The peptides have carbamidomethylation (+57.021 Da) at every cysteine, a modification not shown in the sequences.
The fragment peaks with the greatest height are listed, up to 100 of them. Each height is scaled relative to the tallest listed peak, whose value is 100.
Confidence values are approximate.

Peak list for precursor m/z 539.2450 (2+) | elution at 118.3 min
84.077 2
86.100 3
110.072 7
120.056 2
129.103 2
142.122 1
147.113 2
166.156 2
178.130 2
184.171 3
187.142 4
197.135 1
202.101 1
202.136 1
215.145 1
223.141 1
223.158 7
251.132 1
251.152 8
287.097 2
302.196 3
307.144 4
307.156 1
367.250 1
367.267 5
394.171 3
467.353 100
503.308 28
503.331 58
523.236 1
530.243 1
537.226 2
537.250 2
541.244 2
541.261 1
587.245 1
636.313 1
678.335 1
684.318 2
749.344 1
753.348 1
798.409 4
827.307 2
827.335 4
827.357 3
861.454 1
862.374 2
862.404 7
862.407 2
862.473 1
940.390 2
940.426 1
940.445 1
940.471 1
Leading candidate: HLGNDFSCK
Posterior probability: 90%
PTMs: only the fixed ones
Precursor error: +4.2 ppm
Intensity explained: 16%
Bond coverage: 6 of 8
Precursor neutral mass: 1076.475 Da
Residues the ladder does not order: G3-D5
Peak identities: imm H 110.072, y1-H2O 129.103, y1 147.113, a2 223.158, b2 251.152, y2 307.144, y3 394.171, y4-H2O 523.236, prec-H2O++ 530.243, b5 537.250, y4 541.244, b6 684.318, b7-H2O 753.348, y7 827.335, y8 940.426

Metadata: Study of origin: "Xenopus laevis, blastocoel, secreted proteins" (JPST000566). Sample source (organism): Xenopus laevis. Peptides were produced with trypsin as the protease.